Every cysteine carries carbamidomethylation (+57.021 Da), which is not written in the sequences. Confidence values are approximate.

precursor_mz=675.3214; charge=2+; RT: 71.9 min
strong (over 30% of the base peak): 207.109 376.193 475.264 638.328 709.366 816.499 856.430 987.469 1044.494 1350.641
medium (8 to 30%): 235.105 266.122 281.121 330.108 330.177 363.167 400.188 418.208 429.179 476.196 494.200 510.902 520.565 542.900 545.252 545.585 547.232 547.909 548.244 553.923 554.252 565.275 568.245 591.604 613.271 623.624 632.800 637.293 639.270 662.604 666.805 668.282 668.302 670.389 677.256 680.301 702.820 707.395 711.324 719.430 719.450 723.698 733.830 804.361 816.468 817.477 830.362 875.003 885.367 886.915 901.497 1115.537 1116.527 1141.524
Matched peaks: {"1044.494": "y9", "709.366": "y6", "856.430": "y7", "638.328": "y5", "376.193": "y3", "475.264": "y4", "207.109": "a2", "987.469": "y8", "1115.537": "y10", "235.105": "b2", "476.196": "b5-H2O", "363.167": "b4", "666.805": "parent-NH3++", "494.200": "b5"}
Candidates, best first:
  SFAGMFAYVSNR: 99%
PTMs: none; Molecular formula: C61H88N16O17S; Theoretical neutral mass: 1348.6234 Da; Error: +3.6 ppm; Intensity explained: 44%; Backbone bonds with an ion: 8 of 11; Measured neutral mass: 1348.628 Da; Order not shown by the fragments: S1-F2, S10-R12

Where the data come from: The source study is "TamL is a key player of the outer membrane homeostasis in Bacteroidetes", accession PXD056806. Sample source (organism): Flavobacterium johnsoniae. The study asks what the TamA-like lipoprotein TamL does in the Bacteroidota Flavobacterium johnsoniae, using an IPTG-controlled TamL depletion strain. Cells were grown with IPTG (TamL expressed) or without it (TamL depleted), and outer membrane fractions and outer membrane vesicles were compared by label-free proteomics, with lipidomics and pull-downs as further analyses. Outer membrane or OMV proteins digested by FASP with trypsin; nanoLC (C18 Aurora 25 cm, 60 min gradient) on timsTOF Pro with DDA-PASEF. Experimental condition: medium: CYE medium. The proteins underwent trypsin digestion. Data acquired on timsTOF Pro.